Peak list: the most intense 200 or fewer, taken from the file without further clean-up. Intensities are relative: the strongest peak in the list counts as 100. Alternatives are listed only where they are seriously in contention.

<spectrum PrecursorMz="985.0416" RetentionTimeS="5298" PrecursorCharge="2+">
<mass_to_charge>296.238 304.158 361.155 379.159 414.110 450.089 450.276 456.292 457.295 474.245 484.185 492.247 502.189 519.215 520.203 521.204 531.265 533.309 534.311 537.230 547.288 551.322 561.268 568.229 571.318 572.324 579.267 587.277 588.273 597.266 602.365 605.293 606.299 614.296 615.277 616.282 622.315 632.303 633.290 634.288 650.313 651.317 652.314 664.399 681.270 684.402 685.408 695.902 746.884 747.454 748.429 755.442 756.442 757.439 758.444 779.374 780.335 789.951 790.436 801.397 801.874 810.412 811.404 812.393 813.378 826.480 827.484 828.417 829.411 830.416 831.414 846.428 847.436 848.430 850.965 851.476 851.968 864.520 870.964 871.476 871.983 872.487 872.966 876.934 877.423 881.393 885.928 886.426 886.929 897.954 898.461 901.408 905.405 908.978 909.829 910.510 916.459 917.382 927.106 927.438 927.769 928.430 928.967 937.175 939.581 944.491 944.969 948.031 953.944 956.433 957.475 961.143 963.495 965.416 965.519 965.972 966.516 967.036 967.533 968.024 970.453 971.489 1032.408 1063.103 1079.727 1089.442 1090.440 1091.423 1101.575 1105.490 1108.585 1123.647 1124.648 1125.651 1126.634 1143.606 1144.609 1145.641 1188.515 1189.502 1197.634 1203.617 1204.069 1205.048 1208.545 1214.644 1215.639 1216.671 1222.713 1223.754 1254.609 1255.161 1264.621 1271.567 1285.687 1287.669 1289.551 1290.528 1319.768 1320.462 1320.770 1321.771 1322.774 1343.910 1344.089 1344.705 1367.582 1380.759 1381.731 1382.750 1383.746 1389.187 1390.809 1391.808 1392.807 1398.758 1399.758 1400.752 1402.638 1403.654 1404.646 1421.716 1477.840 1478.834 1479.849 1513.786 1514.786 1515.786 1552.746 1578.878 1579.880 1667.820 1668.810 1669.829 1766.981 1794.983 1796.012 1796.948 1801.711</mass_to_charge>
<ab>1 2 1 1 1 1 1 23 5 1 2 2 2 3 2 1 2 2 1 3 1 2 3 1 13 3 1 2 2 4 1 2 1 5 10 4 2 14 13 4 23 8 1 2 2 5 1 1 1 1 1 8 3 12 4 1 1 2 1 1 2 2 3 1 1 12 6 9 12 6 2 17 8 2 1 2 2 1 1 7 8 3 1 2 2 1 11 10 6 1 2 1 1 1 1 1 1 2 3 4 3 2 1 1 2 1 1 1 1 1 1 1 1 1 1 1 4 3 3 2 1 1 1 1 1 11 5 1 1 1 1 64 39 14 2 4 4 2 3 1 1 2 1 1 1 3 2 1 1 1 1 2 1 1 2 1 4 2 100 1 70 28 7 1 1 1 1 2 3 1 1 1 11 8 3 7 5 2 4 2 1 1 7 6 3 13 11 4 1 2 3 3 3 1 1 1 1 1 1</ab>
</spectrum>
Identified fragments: 379.159 (internal NYT); 456.292 (y4); 457.295 (y4 13C); 492.247 (b4); 561.268 (b5-H2O); 571.318 (y5); 572.324 (y5 13C); 622.315 (a6); 632.303 (b6-H2O); 633.290 (b6-NH3); 634.288 (b6-NH3 13C); 650.313 (b6); 651.317 (b6 13C); 684.402 (y6); 685.408 (y6 13C); 695.902 (y14++); 755.442 (y7); 756.442 (y7 13C); 789.951 (y16++); 826.480 (y8); 827.484 (y8 13C); 828.417 (b8-H2O); 829.411 (b8-NH3); 830.416 (b8-NH3 13C); 831.414 (b8-NH3 13C2); 846.428 (b8); 847.436 (b8 13C); 871.476 (y17++); 871.983 (y17++ 13C); 872.487 (y17++ 13C2); 1123.647 (y11); 1124.648 (y11 13C); 1125.651 (y11 13C2); 1143.606 (b11); 1144.609 (b11 13C); 1197.634 (b12-NH3); 1214.644 (b12); 1215.639 (b12 13C); 1222.713 (y12); 1285.687 (b13); 1319.768 (y13); 1320.770 (y13 13C); 1321.771 (y13 13C2); 1322.774 (y13 13C3); 1380.759 (b14-H2O); 1381.731 (b14-NH3); 1390.809 (y14); 1391.808 (y14 13C); 1392.807 (y14 13C2); 1398.758 (b14); 1399.758 (b14 13C); 1400.752 (b14 13C2); 1477.840 (y15); 1478.834 (y15 13C); 1479.849 (y15 13C2); 1513.786 (b15); 1514.786 (b15 13C); 1515.786 (b15 13C2); 1578.878 (y16); 1579.880 (y16 13C); 1794.983 (b18)
Top hit: INYTSAPVPSIAALDPALR
Est. probability: 0.99
Other contenders: none
Mods: none
Formula: C89H145N23O27
Cleavages seen: 13 of 18
Residues whose order the peaks leave open: I1-N2, P9-I11, P16-L18

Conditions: Experimental condition: organism: acid mine drainage microbial community; material: biofilm; time: time point 0; setting: laboratory bioreactor, 40 °C, aerobic. For digestion, trypsin was used. Spectra were acquired by CID fragmentation; the instrument was LTQ Orbitrap Velos.